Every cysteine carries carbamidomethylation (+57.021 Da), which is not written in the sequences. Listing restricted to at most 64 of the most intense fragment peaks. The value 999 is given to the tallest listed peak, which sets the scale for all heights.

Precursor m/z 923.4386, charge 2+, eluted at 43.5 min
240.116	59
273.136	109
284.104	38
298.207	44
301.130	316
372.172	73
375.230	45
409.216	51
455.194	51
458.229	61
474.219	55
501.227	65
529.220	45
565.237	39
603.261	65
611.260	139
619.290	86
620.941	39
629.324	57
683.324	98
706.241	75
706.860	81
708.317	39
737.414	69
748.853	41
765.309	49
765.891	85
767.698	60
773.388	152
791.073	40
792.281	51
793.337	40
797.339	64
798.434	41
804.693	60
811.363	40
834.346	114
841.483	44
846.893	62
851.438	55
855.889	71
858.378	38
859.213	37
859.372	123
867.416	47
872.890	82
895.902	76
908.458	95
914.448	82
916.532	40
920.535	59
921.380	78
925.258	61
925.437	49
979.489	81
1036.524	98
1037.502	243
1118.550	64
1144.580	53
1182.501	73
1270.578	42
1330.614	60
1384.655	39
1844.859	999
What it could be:
  NWAQFYGAGNTNFDLK: 90%
PTMs: none
Molecular formula: C85H116N22O25
Calculated monoisotopic mass: 1844.8482 Da
Precursor mass error: +7.8 ppm
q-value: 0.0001
Taxon: Flavobacterium johnsoniae
Observed mass: 1844.863 Da
Order not shown by the fragments: N1-W2, Q4-Y6, N10-F13, D14-K16
Interpreted peaks: a2 273.14 | b2-NH3 284.10 | b2 301.13 | b3 372.17 | y3 375.23 | y14++ 773.39 | b6-NH3 793.34 | y7 851.44 | y8 908.46 | precursor-H2O++ 914.45 | y9 979.49 | y10 1036.52

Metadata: Source organism: Flavobacterium johnsoniae. Enzymatic digestion was performed using trypsin. MS/MS acquired on timsTOF Pro.